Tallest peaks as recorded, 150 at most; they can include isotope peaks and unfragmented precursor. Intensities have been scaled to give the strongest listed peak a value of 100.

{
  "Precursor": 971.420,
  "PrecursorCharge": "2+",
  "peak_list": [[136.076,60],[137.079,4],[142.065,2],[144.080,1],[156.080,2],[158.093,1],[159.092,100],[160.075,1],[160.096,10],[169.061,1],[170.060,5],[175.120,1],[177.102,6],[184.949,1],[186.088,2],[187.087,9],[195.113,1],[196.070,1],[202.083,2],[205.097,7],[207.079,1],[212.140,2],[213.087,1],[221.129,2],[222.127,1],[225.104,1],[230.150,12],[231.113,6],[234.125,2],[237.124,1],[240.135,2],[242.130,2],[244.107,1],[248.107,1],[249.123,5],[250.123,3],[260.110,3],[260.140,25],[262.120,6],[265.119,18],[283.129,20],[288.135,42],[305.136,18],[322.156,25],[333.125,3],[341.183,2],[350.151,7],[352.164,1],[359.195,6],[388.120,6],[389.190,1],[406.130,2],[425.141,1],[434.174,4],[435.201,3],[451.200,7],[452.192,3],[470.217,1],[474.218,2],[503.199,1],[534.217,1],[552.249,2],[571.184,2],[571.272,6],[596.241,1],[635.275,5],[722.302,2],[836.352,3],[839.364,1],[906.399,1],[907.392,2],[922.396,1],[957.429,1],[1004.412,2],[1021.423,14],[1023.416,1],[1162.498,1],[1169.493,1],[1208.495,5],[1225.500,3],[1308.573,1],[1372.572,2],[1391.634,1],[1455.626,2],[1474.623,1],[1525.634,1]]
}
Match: TKEEM[+15.9949]SNANFGFTWYT
Assignment confidence: firm, 99%
Mods: oxidation on M5 | Calculated mass: 1940.8251 Da | Observed mass: 1940.825 Da
Ion assignments:
Y immonium	136.076
Y immonium isotope	137.079
int NA-CO	158.093
W immonium	159.092
W immonium isotope	160.096
int FG-CO	177.102
int NA	186.088
int SN	202.083
int FG	205.097
b2-H2O	212.140
int FT-CO	221.129
b2	230.150
int FT-H2O	231.113
int NF-CO	234.125
int FT	249.123
int TW-CO	260.140
int NF	262.120
y2-H2O	265.119
y2	283.129
int TW	288.135
int WY-CO	322.156
b3-H2O	341.183
int WY	350.151
int FGF	352.164
b3	359.195
int EEM[+15.9949]-H2O	388.120
int EEM[+15.9949]	406.130
int FTW	435.201
y3-H2O	451.200
b4-H2O	470.217
y4-H2O	552.249
b5-CH4SO	571.272
b5	635.275
b6	722.302
b7	836.352
b8	907.392
b9-CH4SO	957.429
b9-NH3	1004.412
b9	1021.423
b11-NH3	1208.495
b11	1225.500
b12	1372.572
b13-H2O	1455.626

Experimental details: Species sampled: Mus musculus. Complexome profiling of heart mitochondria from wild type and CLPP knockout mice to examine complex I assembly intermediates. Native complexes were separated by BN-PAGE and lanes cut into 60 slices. Proteins were proteolysed with trypsin. Spectra from Q Exactive. The software merged each recognised isotope cluster into one peak at charge 1.